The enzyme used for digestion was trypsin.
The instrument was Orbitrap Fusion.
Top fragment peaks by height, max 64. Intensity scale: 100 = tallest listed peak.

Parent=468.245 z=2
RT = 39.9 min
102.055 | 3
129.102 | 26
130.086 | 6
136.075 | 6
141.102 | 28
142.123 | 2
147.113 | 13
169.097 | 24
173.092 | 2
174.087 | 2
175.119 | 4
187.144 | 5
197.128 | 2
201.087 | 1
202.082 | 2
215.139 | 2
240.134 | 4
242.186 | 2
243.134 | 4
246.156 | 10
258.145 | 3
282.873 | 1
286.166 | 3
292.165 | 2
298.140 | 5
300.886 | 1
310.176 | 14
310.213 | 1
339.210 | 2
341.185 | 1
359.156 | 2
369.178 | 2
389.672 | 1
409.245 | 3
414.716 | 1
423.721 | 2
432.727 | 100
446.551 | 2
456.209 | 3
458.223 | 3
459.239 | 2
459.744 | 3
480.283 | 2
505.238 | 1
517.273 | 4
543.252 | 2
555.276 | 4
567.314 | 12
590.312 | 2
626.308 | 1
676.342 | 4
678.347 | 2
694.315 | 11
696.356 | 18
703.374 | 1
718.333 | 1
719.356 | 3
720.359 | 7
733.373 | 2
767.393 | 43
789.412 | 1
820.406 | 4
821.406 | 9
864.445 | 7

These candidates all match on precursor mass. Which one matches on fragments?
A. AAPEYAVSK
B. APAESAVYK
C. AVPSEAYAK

It's B: APAESAVYK. Matching b and y ions: 7 for A, 14 for B and 5 for C.

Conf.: 99%
Fragment matches: 147.113 (y1); 310.176 (y2); 409.245 (y3); 480.283 (y4); 567.314 (y5); 696.356 (y6); 767.393 (y7); 864.445 (y8); 432.727 (y8++); 169.097 (b2); 240.134 (b3); 369.178 (b4); 456.209 (b5); 626.308 (b7); 129.102 (y1-H2O); 130.086 (y1-NH3); 292.165 (y2-H2O); 678.347 (y6-H2O); 423.721 (y8-H2O++); 141.102 (a2); 459.239 (precursor-H2O++); 173.092 (int AE-CO); 201.087 (int AE); 258.145 (int SAV); 298.140 (int PAE); 359.156 (int AESA); 555.276 (int PAESAV); 102.055 (E immonium); 136.075 (Y immonium)